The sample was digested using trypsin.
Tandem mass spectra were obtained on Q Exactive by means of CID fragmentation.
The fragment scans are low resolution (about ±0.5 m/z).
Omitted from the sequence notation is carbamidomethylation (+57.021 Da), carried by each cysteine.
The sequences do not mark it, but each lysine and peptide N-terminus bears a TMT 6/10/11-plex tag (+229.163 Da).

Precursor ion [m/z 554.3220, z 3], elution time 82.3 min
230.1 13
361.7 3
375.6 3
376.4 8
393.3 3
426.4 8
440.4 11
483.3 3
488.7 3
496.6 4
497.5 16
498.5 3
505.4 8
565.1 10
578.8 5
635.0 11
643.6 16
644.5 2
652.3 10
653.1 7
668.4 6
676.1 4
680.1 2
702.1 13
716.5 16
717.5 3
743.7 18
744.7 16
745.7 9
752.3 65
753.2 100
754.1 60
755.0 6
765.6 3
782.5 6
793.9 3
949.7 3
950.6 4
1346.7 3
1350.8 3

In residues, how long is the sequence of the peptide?
Peptide length = 7 residues.

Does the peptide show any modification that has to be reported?
No, none.

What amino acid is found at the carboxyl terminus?
Lysine, K.

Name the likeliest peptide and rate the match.
YKENYEK
Reliability: confident, 98%

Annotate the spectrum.
b6²⁺ (643.6), b4²⁺ (497.5), y6²⁺ (635.0), b3²⁺ (440.4), y1 (376.4), y2 (505.4), y4 (782.5), y3 (668.4), b5²⁺ (578.8), b1 (393.3)

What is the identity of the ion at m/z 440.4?
The ion b3²⁺ gives the peak at m/z 440.4; it corresponds to the first 3 residues (YKE), charge 2+.

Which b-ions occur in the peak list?
b1, b3, b4, b5 and b6.

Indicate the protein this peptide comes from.
Nebulin (Neb, A0A571BF58), residues 96 to 102.